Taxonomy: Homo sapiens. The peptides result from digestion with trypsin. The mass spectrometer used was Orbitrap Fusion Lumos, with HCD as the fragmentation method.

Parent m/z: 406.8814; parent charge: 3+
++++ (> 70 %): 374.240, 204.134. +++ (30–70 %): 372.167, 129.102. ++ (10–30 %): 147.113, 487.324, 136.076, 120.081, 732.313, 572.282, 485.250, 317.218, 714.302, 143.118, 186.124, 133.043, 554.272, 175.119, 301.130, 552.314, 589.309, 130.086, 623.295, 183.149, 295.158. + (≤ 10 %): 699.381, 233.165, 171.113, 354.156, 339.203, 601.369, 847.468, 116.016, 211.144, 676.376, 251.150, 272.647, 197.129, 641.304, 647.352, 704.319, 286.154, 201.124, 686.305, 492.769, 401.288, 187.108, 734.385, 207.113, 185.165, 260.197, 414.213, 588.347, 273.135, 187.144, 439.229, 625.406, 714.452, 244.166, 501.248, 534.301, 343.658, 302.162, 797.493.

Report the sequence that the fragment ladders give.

A neutral mass of 1217.622 Da follows from the precursor at m/z 406.8814 with charge 3+.

y series, read from the C-terminus, beginning at water plus a proton (19.018):
y1 147.113: +128.095 = K
y2 204.134: +57.021 = G
y3 317.218: +113.084 = L/I
y4 374.240: +57.022 = G
y5 487.324: +113.084 = L/I
y6 647.352: +160.028 = C(+57.02)
y7 734.385: +87.033 = S
y8 847.468: +113.083 = L/I
Remainder from the last y ion to MH+: 371.16 = a gap, not read here

From a start of one proton (1.007), the b ions read from the N-terminal end:
b(n) 372.167: +371.160 = a gap, not read here
b(n) 485.250: +113.083 = L/I
b(n) 572.282: +87.032 = S
b(n) 732.313: +160.031 = C(+57.02)

Result: {371.160}LSC[+57.0215]LGLGK, incomplete where a mass is shown. L is written for L/I.

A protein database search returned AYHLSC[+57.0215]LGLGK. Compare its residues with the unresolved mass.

- AYH: calculated 371.159, observed 371.160
The peptide's calculated mass is 1217.623 Da.

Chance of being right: 99%
Peak identities: 147.113 is y1; 204.134 is y2; 317.218 is y3; 374.240 is y4; 487.324 is y5; 244.166 is y5^2; 647.352 is y6; 734.385 is y7; 847.468 is y8; 492.769 is y9^2; 372.167 is b3; 485.250 is b4; 572.282 is b5; 732.313 is b6; 129.102 is y1-H2O; 130.086 is y1-NH3; 186.124 is y2-H2O; 187.108 is y2-NH3; 354.156 is b3-H2O; 554.272 is b5-H2O; 714.302 is b6-H2O; 207.113 is a2; 704.319 is a6; 143.118 is internal-LG-CO; 171.113 is internal-LG; 201.124 is internal-LS; 251.150 is internal-HL; 273.135 is internal-YH-CO; 301.130 is internal-YH; 414.213 is internal-YHL; 501.248 is internal-YHLS; 133.043 is immonium C(cam); 136.076 is immonium Y